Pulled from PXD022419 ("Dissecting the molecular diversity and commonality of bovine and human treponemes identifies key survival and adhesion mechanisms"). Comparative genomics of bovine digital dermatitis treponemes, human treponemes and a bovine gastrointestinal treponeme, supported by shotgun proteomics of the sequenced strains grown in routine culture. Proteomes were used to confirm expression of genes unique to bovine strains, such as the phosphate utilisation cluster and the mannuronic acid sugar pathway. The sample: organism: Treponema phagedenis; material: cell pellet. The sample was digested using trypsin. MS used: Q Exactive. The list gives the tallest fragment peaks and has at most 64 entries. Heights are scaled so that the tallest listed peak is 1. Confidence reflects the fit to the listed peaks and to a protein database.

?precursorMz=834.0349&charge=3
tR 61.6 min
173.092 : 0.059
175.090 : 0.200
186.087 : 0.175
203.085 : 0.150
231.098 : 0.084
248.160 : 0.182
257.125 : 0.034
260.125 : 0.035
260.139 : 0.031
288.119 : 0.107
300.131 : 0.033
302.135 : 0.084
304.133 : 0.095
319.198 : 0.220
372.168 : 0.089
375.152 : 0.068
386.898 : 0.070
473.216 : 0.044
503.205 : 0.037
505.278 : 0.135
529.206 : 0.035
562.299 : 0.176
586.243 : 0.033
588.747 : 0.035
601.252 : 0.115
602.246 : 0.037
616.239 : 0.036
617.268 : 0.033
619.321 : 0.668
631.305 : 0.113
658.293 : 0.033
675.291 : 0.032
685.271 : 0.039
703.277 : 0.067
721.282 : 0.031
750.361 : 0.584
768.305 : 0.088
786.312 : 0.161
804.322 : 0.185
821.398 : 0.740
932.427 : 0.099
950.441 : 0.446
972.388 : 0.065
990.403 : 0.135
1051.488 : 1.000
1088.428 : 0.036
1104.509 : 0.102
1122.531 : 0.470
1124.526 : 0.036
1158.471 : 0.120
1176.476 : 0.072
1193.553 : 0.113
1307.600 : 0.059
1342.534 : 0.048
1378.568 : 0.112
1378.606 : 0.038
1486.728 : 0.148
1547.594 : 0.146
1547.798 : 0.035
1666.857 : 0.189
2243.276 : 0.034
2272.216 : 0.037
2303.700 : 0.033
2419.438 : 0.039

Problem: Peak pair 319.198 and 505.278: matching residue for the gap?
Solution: That is a gap of 186.080, so it matches tryptophan (W) (residue mass 186.079).

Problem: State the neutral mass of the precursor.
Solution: From (m/z − 1.00728) × 3 we get 2499.083 Da.

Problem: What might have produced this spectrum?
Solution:
1. AMTGTDGSTWNANAATEAMGGWATK: very strong, 99%

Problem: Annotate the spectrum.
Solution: 173.092 internal AT; 175.090 a2; 186.087 internal NA; 203.085 b2; 231.098 internal TE; 248.160 y2; 257.125 internal ANA; 260.125 internal TGT; 300.131 internal NAN; 302.135 internal ATE; 304.133 b3; 319.198 y3; 372.168 internal WNA; 375.152 internal TGTD; 473.216 internal TWNA; 505.278 y4; 562.299 y5; 616.239 b7-H2O; 619.321 y6; 703.277 b8-H2O; 721.282 b8; 750.361 y7; 804.322 b9-H2O; 821.398 y8; 932.427 y9-H2O; 950.441 y9; 990.403 b10-H2O; 1051.488 y10; 1104.509 y11-H2O; 1122.531 y11; 1193.553 y12; 1307.600 y13; 1378.568 b14

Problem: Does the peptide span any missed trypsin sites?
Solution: No missed cleavages.

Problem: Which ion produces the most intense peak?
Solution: Peak m/z 1051.488 -> y10: the last 10 residues (TEAMGGWATK), charge 1+.